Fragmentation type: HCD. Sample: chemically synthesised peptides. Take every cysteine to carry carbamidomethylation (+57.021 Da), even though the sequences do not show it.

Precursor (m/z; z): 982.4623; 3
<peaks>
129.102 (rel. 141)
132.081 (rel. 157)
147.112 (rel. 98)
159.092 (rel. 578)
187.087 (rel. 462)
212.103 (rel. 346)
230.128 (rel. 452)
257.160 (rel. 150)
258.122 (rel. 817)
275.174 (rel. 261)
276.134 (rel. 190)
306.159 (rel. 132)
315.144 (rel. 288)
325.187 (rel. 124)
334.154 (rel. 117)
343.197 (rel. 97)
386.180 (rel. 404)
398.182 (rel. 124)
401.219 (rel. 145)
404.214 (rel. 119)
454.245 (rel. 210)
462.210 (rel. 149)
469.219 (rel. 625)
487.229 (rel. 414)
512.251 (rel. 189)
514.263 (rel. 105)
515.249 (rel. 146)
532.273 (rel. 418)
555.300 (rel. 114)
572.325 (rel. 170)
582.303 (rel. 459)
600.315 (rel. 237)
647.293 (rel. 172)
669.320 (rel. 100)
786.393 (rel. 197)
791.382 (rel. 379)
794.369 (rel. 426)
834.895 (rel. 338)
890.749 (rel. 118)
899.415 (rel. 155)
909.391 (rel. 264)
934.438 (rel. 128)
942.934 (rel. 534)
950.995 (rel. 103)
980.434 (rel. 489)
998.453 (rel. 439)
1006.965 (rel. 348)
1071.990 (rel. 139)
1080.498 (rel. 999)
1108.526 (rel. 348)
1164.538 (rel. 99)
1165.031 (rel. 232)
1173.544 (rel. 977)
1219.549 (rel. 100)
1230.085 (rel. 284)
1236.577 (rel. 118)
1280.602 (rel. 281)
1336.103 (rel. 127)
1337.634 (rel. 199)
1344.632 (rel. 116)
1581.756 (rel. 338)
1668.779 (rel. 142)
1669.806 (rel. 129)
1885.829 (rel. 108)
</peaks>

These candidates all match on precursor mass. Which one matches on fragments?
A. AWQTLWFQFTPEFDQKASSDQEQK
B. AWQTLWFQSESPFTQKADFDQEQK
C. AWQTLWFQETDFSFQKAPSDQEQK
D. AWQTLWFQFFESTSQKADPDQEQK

B, namely AWQTLWFQSESPFTQKADFDQEQK.

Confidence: confident
What each peak is: y1-H2O (129.102); y1 (147.112); immonium W (159.092); a2 (230.128); y2-H2O (257.160); b2 (258.122); y2 (275.174); internal FQ (276.134); internal WF-CO (306.159); y5-H2O^2 (315.144); internal QTL-H2O (325.187); internal WF (334.154); internal QTL (343.197); b3 (386.180); internal TLW (401.219); y3 (404.214); internal WFQ (462.210); b4-H2O (469.219); b4 (487.229); y4-H2O (514.263); y4-NH3 (515.249); y4 (532.273); b5-H2O (582.303); b5 (600.315); y5 (647.293); y11^2 (669.320); b6 (786.393); y13^2 (791.382); y6 (794.369); y14^2 (834.895); y15^2 (899.415); y7 (909.391); y16^2 (942.934); y8 (980.434); y17-NH3^2 (998.453); y17^2 (1006.965); y18-NH3^2 (1071.990); y18^2 (1080.498); y9 (1108.526); y19-H2O^2 (1164.538); y19-NH3^2 (1165.031); y19^2 (1173.544); y10-NH3 (1219.549); y20^2 (1230.085); y10 (1236.577); y21^2 (1280.602); b22^2 (1336.103); y11 (1337.634); y22^2 (1344.632); y13 (1581.756); y14 (1668.779)